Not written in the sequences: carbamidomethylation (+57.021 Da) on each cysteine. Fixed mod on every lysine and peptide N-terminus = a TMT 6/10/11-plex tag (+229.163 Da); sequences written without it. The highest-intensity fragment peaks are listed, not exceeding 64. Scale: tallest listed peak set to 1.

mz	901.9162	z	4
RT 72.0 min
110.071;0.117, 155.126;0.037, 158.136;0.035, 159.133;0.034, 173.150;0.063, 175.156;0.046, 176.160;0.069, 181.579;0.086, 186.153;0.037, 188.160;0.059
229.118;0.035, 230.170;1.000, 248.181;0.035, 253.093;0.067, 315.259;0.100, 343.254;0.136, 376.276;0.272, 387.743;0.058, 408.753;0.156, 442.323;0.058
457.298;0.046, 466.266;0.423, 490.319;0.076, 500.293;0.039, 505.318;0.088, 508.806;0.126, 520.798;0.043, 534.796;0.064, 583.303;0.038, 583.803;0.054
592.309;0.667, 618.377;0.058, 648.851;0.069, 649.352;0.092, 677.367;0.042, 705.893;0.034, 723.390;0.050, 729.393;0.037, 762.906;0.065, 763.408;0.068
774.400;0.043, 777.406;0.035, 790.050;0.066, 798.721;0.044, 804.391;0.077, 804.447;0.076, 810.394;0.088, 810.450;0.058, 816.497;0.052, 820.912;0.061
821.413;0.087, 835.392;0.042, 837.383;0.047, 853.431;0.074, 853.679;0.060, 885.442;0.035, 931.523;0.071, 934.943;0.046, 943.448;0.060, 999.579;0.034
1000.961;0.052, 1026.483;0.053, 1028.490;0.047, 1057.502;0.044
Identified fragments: {"y(1) +K": 376.276, "y(2) +N": 490.319, "y(3) +Q": 618.377, "y(4)^2 +R": 387.743, "y(6)^2 +LE": 508.806, "b(3) +KND": 816.497, "b(3)^2": 408.753, "b(4) +D": 931.523, "b(4)^2": 466.266, "b(5)^2 +H": 534.796, "b(6)^2 +D": 592.309, "b(7)^2 +I": 648.851, "b(9)^2 +ID": 762.906, "y(6)-NH3": 999.579, "y(6)-NH3^2": 500.293, "b(6)-H2O^2": 583.303, "DI internal": 229.118, "DH internal": 253.093, "immonium H": 110.071, "tag ion": 230.170, "b(6)-H2O^2 M+1": 583.803, "b(7)^2 M+1": 649.352, "b(9)^2 M+1": 763.408}
Best hit: KNDDHDIIDEDT(ph)S(ph)NNEDLERQNK
Estimated confidence: very high, 99%
Molecular formula: C133[13C]12H235N38[15N]3O61P2
Calculated monoisotopic mass: 3603.6336 Da
Precursor error: +0.6 ppm
Intensity explained: 61%
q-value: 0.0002
Taxon: Plasmodium falciparum

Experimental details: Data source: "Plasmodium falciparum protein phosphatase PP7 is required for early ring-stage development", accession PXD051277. The material is from Plasmodium falciparum 3D7. Recorded for this sample: strain: 3D7 DiCre PP7-HA:loxP; material: schizonts (saponin-lysed parasite pellet); medium: RPMI 1640 with Albumax II in human erythrocytes; extract: SMOAC phosphopeptide enrichment, basic reversed-phase fractionation; tmt channels: vehicle (DMSO) vs rapamycin-induced PP7 disruption, 5 each; fraction: fraction 4. Proteins were subjected to digestion with trypsin. Fragmentation: HCD; instrument: Orbitrap Eclipse.